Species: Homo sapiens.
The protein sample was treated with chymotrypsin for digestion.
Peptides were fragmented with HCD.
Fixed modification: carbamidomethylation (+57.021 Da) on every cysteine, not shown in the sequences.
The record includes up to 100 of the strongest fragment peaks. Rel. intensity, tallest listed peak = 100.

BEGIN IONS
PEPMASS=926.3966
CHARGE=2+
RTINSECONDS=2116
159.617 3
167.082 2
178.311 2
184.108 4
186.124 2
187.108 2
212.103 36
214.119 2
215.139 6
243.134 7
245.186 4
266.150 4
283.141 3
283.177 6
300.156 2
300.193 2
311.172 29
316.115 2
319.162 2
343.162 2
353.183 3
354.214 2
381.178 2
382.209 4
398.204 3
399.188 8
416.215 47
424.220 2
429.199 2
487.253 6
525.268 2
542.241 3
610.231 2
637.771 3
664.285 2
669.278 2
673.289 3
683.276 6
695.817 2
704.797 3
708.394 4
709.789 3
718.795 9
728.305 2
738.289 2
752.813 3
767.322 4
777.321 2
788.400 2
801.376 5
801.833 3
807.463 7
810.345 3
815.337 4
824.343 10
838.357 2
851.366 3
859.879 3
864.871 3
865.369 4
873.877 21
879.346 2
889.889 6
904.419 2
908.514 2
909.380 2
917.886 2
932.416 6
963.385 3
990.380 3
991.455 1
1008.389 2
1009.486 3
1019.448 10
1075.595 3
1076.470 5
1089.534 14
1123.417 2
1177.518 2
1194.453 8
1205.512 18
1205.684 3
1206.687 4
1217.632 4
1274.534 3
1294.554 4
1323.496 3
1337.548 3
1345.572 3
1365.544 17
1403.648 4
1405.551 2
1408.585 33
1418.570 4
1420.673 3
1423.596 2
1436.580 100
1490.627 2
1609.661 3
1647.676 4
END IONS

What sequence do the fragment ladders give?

A neutral mass of 1850.779 Da follows from the precursor at m/z 926.3966 with charge 2+.

Stepping through the y ions from the C-terminus, beginning from water plus a proton (19.018):
y ion 319.162: +300.144 = an unread stretch
y ion 416.215: +97.053 = P
y ion 487.253: +71.038 = A
y ion 1294.554: +807.301 = an unread stretch
y ion 1423.596: +129.042 = E
y ion 1609.661: +186.065 = a gap that may be W, or A + D, or E + G (this step gives no order)
From the last y ion to the whole peptide (MH+): 242.12 = a gap that may be E + L/I, or K + N (this step gives no order)

b series, read from the N-terminus, beginning at a proton (1.007):
b2 243.134: +242.127 = a gap that may be E + L/I, or K + N (this step gives no order)
b3 300.156: +57.022 = G
b4 429.199: +129.043 = E
b ion 801.376: +372.177 = tentatively W + W
b ion 932.416: +131.040 = M
b ion 1019.448: +87.032 = S
b ion 1076.470: +57.022 = G
b ion 1205.512: +129.042 = E
b ion 1365.544: +160.032 = C(+57.02)
b ion 1436.580: +71.036 = A
b ion 1647.676: +211.096 = a gap that may be N + P (this step gives no order)
Interval from the last b ion to the full peptide (MH+ less H2O): 186.10 = a gap that may be S + V (this step gives no order)

Between the cleavages of b 801.376 and y 1294.554, by the precursor mass: 243.14 = a gap that may be D + K, or R + S (this step gives no order)
Between the cleavages of b 1647.676 and y 319.162, by the precursor mass: 114.04 = N

Putting the steps together: <242.127>GEE<243.14>MSGECAPN<186.10>. This is not a full sequence.

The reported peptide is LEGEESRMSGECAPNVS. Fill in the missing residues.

242.127: LE, 242.127 by calculation
243.14: SR, 243.133 by calculation
186.10: VS, 186.100 by calculation
The peptide's calculated mass is 1850.777 Da.

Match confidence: 0.99
Peak labels:
* 184.108 = internal PN-CO
* 186.124 = internal NV-CO
* 187.108 = y2-H2O
* 212.103 = internal PN
* 214.119 = internal NV
* 215.139 = a2
* 243.134 = b2
* 283.141 = internal APN
* 300.156 = b3
* 311.172 = internal PNV
* 316.115 = internal EGE
* 319.162 = y3
* 382.209 = internal APNV
* 398.204 = y4-H2O
* 399.188 = y4-NH3
* 416.215 = y4
* 429.199 = b4
* 487.253 = y5
* 683.276 = b12++
* 709.789 = b13-H2O++
* 718.795 = b13++
* 767.322 = b14++
* 801.376 = b7
* 815.337 = y8-H2O
* 824.343 = b15++
* 864.871 = b16-H2O++
* 865.369 = b16-NH3++
* 873.877 = b16++
* 904.419 = a8
* 917.886 = parent-NH3++
* 932.416 = b8
* 991.455 = a9
* 1019.448 = b9
* 1076.470 = b10
* 1177.518 = a11
* 1205.512 = b11
* 1294.554 = y12
* 1337.548 = a12
* 1365.544 = b12
* 1408.585 = a13
* 1418.570 = b13-H2O
* 1423.596 = y13
* 1436.580 = b13
* 1609.661 = y15
* 1647.676 = b15